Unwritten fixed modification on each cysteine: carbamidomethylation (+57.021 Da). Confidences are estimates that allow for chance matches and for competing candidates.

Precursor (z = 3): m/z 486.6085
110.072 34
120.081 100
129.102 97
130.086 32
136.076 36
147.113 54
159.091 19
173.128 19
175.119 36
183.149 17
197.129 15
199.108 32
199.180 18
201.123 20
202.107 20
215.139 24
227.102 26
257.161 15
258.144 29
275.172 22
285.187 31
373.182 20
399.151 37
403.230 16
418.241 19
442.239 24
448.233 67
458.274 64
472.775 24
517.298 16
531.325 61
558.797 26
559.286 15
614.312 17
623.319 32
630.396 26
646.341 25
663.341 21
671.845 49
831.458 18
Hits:
#1 VEHLTTFVLDRK (confidence 0.90)
Formula: C66H108N18O19 | Theoretical neutral mass: 1456.8038 Da | Error: -0.1 ppm | Matched intensity: 38% | Backbone bonds with an ion: 4 of 11 | Source protein: Epidermal growth factor receptor kinase substrate 8 (Eps8, Q08509) | Organism: Mus musculus | Neutral mass: 1456.804 Da
Ions assigned:
imm. H: 110.072
imm. F: 120.081
y1-H2O: 129.102
y1-NH3: 130.086
y1: 147.113
a2: 201.123
y4-H2O²⁺: 257.161
y3: 418.241
y4: 531.325
y5: 630.396
b6-H2O: 663.341

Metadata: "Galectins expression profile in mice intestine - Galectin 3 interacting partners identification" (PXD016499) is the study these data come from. The sample comes from Mus musculus. Sample details: strain: C57BL/6; material: jejunum enterocytes. The digesting enzyme was trypsin. Ion dissociation was performed by HCD.